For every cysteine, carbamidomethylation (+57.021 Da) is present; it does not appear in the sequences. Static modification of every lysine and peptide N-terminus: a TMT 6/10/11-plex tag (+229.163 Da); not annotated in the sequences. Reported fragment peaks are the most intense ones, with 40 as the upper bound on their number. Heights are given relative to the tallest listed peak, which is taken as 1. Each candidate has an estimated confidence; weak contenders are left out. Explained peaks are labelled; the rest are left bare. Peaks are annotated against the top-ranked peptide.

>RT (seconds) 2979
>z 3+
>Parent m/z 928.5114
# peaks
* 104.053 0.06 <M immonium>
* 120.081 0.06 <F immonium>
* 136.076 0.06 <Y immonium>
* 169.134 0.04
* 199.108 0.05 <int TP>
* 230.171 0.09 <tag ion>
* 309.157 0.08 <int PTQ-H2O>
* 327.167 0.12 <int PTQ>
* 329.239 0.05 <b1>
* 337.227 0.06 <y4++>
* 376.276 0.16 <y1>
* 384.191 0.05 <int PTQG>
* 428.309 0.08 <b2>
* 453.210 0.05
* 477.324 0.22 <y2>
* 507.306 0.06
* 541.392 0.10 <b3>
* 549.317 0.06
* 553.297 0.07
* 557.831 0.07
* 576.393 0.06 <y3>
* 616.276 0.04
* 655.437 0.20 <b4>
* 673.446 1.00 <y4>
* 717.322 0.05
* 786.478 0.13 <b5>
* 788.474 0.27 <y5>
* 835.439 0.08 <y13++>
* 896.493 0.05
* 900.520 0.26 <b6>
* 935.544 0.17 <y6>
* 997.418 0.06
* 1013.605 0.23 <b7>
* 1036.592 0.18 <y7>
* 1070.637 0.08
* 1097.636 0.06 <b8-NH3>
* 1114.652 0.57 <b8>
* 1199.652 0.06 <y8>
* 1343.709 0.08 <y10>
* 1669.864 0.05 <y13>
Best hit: VVLNMNLTPTQGSYTFDPVTK
Match probability: 0.99
Runners-up: none in contention
Modified residues: only the fixed ones
Elemental formula: C120[13C]8H205N27[15N]2O37S
Monoisotopic mass: 2782.4981 Da
Matched intensity: 88%
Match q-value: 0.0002
Source protein: AP-3 complex subunit mu-1 (Ap3m1, P53676)
Residues: 317-337
Measured neutral mass: 2782.512 Da

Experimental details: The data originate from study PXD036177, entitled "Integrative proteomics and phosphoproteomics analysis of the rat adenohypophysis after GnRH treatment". Material from Rattus norvegicus was analysed. Sample conditions: material: adenohypophysis; multiplexed conditions: negative control and GnRH (gonadorelin) treated. Protease used: trypsin. Spectra were recorded on Q Exactive HF using HCD fragmentation.